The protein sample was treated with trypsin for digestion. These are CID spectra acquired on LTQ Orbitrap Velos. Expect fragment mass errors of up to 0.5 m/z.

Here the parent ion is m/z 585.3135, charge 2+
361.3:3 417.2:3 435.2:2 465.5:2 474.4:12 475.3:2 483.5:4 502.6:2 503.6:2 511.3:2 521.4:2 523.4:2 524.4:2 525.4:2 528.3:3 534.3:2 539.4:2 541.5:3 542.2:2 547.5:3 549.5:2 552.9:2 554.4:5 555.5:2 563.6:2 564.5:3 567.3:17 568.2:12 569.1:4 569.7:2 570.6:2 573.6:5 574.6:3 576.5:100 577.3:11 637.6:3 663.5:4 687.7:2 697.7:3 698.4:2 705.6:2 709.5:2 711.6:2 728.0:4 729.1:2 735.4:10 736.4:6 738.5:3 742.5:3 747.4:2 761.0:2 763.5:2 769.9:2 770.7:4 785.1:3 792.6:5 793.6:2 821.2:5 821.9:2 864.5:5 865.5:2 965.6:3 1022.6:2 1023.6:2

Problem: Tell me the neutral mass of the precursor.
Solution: Mass (neutral) 1168.612 Da, computed as (m/z − 1.00728) × 2.

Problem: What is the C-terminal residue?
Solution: Lysine (K).

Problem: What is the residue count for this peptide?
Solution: Its length is 10 residues.

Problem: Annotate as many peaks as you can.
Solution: y3 (361.3), y4 (474.4), y6 (735.4), y7 (864.5), y8 (965.6), b4 (435.2), b9 (1023.6), b4-H2O (417.2), p-H2O++ (576.5), y4 iso1 (475.3), y6 iso1 (736.4), y7 iso1 (865.5)

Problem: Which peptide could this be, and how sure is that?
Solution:
* FGTEFNILTK - 99%

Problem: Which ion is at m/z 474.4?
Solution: The ion y4 accounts for m/z 474.4: the last 4 residues (ILTK), charge 1+.

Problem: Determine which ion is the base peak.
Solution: The peak at m/z 576.5 is p-H2O++: the whole peptide after loss of water.